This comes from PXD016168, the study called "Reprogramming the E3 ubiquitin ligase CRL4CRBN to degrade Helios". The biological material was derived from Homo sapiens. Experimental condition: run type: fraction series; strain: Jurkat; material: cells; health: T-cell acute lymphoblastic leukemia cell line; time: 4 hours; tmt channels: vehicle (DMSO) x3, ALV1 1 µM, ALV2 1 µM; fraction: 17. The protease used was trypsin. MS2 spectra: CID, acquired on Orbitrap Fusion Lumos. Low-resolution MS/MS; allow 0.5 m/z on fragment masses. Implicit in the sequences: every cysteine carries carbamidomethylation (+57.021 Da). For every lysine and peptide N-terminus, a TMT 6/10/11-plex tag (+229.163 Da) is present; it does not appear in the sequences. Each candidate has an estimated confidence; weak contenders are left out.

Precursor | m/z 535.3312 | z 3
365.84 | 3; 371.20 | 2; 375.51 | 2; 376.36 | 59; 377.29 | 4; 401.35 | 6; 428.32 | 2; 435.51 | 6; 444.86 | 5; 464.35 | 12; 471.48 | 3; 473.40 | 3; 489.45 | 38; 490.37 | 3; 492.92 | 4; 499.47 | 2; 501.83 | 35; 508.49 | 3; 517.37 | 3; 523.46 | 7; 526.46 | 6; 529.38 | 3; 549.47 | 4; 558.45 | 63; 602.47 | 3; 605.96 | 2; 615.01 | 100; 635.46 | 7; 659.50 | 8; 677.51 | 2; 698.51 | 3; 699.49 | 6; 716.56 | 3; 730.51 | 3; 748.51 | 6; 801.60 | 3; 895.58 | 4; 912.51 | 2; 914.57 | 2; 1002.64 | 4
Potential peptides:
* CVLLSAELLK (prob. 0.60)
Marked peaks: 615.01 = b9 2+, 558.45 = y8 2+ or b8 2+, 376.36 = y1, 489.45 = y2, 501.83 = b7 2+ or y7 2+, 377.29 = y1 isotope, 490.37 = y2 isotope